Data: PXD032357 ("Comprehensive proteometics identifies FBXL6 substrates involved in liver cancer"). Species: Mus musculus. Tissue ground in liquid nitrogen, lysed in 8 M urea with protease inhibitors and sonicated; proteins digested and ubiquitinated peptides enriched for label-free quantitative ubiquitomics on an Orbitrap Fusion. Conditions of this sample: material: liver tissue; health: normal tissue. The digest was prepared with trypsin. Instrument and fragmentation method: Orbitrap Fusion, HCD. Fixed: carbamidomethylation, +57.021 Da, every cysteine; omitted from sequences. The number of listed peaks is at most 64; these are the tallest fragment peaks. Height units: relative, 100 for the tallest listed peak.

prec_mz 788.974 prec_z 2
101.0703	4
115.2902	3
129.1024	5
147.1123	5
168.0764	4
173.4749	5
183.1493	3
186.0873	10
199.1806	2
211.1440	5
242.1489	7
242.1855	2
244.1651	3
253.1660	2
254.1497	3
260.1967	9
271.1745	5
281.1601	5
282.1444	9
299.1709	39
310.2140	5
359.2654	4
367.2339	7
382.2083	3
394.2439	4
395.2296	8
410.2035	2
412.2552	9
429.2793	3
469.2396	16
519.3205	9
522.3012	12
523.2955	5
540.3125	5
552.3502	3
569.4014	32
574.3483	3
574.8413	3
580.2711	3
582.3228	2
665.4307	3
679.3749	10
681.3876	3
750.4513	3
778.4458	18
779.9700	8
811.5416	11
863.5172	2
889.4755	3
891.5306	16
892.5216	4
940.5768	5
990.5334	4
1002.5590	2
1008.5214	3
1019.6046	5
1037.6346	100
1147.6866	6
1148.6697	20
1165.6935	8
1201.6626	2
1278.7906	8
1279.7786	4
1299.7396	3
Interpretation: QGLLQPEK[+114.0429]PIVLK
ID confidence: 50%
Could also be: QGILQPEK[+114.0429]PIVLK, 50%
Identified fragments, assuming the first:
- 101.0703: a1
- 129.1024: y1-H2O
- 147.1123: y1
- 168.0764: b2-H2O
- 183.1493: int PI-CO
- 186.0873: b2
- 211.1440: int PI
- 242.1489: int LQ
- 242.1855: y2-H2O
- 260.1967: y2
- 271.1745: a3
- 281.1601: b3-H2O
- 282.1444: b3-NH3
- 299.1709: b3
- 310.2140: int PIV
- 359.2654: y3
- 394.2439: b4-H2O
- 395.2296: b4-NH3
- 412.2552: b4
- 469.2396: int PEK[+114.0429]
- 519.3205: y8++
- 522.3012: b5-H2O
- 540.3125: b5
- 552.3502: int K[+114.0429]PIV
- 569.4014: y5
- 574.3483: y9-H2O++
- 574.8413: y9-NH3++
- 582.3228: int EK[+114.0429]PI
- 679.3749: int PEK[+114.0429]PI
- 778.4458: int PEK[+114.0429]PIV
- 779.9700: p-H2O++
- 811.5416: y6
- 940.5768: y7
- 990.5334: b8-H2O
- 1037.6346: y8
- 1147.6866: y9-H2O
- 1148.6697: y9-NH3
- 1165.6935: y9
- 1201.6626: b10-NH3
- 1299.7396: b11-H2O